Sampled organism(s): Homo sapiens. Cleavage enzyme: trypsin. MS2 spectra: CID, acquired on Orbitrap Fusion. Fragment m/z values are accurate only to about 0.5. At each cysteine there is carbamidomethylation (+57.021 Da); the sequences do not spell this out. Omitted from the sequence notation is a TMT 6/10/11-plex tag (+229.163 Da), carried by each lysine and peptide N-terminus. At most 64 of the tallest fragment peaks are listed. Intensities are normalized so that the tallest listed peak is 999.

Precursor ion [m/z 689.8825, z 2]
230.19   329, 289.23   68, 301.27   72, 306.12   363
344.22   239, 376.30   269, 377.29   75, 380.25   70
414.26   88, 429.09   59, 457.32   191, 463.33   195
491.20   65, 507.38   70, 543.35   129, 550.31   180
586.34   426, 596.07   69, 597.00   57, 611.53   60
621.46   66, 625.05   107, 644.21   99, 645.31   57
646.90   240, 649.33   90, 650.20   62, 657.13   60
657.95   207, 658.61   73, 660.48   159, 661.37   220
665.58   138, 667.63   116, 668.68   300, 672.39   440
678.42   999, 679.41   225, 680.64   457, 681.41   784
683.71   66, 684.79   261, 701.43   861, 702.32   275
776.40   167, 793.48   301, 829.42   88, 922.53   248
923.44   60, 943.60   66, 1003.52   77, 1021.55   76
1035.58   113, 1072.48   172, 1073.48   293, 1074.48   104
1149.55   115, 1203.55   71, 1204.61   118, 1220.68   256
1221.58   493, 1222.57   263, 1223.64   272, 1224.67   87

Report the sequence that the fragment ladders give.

For precursor m/z 689.8825 and charge 2+: neutral mass 1377.750 Da.

We read the y series from the C-terminus, starting from water plus a proton (19.018):
y1 376.30: +357.28 = K(+229.16)
y2 463.33: +87.03 = S
y3 550.31: +86.98 = S
y4 678.42: +128.11 = Q
y5 793.48: +115.06 = D
y6 922.53: +129.05 = E
y7 1035.58: +113.05 = L/I
Delta mass, final y ion to intact peptide (MH+): 343.18 = N with the terminal +229.16

b ladder, starting at 1.007 for a proton, read from the N-terminus:
b1 344.22: +343.21 = N with the terminal +229.16
b2 457.32: +113.10 = L/I
b3 586.34: +129.02 = E
b4 701.43: +115.09 = D
b5 829.42: +127.99 = Q
b7 1003.52: +174.10 = a gap consistent with S + S
From the last b ion up to MH+ less water: 357.23 = K(+229.16)

The peptide assignment is NLEDQSSK, for which the calculated mass is 1377.751 Da. Note that the steps do not separate L from I.

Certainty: near certain
Peak annotations: 344.22 b1, 376.30 y1, 377.29 y1 M+1, 457.32 b2, 463.33 y2, 550.31 y3, 586.34 b3, 660.48 y4-H2O, 661.37 y4-NH3, 678.42 y4, 679.41 y4 M+1, 680.64 precursor-H2O++, 701.43 b4, 702.32 b4 M+1, 776.40 y5-NH3, 793.48 y5, 829.42 b5, 922.53 y6, 923.44 y6 M+1, 1003.52 b7, 1035.58 y7